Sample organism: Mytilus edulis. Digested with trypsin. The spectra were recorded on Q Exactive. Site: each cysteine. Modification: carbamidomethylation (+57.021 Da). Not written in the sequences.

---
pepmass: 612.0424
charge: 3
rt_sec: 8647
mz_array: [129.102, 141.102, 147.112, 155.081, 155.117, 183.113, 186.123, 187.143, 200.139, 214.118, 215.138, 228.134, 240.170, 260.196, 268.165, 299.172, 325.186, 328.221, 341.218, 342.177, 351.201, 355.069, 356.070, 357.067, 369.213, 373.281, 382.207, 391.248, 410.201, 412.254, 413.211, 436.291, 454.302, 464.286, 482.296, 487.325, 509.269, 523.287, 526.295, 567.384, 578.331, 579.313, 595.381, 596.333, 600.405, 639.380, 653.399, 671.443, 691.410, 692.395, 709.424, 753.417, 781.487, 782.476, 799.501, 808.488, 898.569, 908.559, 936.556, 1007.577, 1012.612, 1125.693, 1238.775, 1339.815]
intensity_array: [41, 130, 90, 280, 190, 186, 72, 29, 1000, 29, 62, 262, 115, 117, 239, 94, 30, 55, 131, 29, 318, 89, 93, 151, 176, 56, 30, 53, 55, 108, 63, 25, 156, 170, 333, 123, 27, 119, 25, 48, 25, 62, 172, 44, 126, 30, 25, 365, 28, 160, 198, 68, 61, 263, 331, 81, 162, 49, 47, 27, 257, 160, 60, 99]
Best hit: NIPGITLINVQALNLLK
Estimated probability: 0.99
Monoisotopic mass: 1833.1088 Da
Precursor error: -1.9 ppm
Backbone bonds with an ion: 15 of 16
Measured neutral mass: 1833.105 Da
Residues the ladder does not order: N1-I2
Peaks accounted for: y1-H2O = 129.102; y1 = 147.112; PG internal = 155.081; NV-CO internal = 186.123; y3^2 = 187.143; a2 = 200.139; NV internal = 214.118; IT internal = 215.138; b2 = 228.134; y2 = 260.196; IPG internal = 268.165; VQA internal = 299.172; b3 = 325.186; ITL internal = 328.221; LIN internal = 341.218; NVQ internal = 342.177; PGIT internal = 369.213; y3 = 373.281; b4 = 382.207; VQAL internal = 412.254; NVQA internal = 413.211; LNLL internal = 454.302; PGITL internal = 482.296; y4 = 487.325; b6-H2O = 578.331; b6-NH3 = 579.313; PGITLI internal = 595.381; b6 = 596.333; y5 = 600.405; y6 = 671.443; b7-H2O = 691.410; b7-NH3 = 692.395; b7 = 709.424; y7-NH3 = 782.476; y7 = 799.501; y8 = 898.569; a9 = 908.559; b9 = 936.556; y9 = 1012.612; y10 = 1125.693; y11 = 1238.775; y12 = 1339.815